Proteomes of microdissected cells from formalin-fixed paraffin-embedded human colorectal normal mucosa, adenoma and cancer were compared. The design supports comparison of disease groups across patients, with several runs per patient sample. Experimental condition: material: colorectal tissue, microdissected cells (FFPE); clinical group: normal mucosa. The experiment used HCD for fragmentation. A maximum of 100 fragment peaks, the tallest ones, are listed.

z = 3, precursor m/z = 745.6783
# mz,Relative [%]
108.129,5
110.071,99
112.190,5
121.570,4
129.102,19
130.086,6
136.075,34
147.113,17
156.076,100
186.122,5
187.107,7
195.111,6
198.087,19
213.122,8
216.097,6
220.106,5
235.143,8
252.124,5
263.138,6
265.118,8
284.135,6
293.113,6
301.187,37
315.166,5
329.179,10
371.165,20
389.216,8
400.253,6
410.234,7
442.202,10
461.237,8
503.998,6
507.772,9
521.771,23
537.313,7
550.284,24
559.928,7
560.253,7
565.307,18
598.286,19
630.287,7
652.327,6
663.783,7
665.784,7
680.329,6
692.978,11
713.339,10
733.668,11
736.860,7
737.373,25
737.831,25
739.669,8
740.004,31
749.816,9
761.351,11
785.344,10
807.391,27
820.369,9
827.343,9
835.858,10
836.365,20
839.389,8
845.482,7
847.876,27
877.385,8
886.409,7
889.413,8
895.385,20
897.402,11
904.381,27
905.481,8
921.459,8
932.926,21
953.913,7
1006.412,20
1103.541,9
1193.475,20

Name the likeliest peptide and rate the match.
- GTGLVHTAPAHGMEDYGVASQH [almost certain]

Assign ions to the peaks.
156.076 is y1, 284.135 is y2, 371.165 is y3, 442.202 is y4, 598.286 is y6, 761.351 is y7, 1193.475 is y11, 665.784 is y12 2+, 749.816 is y14 2+, 785.344 is y15 2+, 835.858 is y16 2+, 904.381 is y17 2+, 953.913 is y18 2+, 216.097 is b3, 329.179 is b4, 565.307 is b6, 905.481 is b10, 521.771 is b11 2+, 550.284 is b12 2+, 680.329 is b14 2+, 737.831 is b15 2+, 847.876 is b17 2+, 897.402 is b18 2+, 932.926 is b19 2+, 827.343 is y16-NH3 2+, 895.385 is y17-H2O 2+, 198.087 is b3-H2O, 410.234 is b5-H2O, 301.187 is a4, 537.313 is a6, 739.669 is parent-H2O 3+, 740.004 is parent-NH3 3+, 315.166 is internal GVAS, 110.071 is Imm-H, 136.075 is Imm-Y, 836.365 is y16 2+ isotope

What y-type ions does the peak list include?
y1, y2, y3, y4, y6, y7, y11, y12, y14, y15, y16, y17 and y18.

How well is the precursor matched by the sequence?
With a calculated m/z of 745.6798, the error comes to -2.0 ppm.

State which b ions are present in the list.
b3, b4, b6, b10, b11, b12, b14, b15, b17, b18 and b19.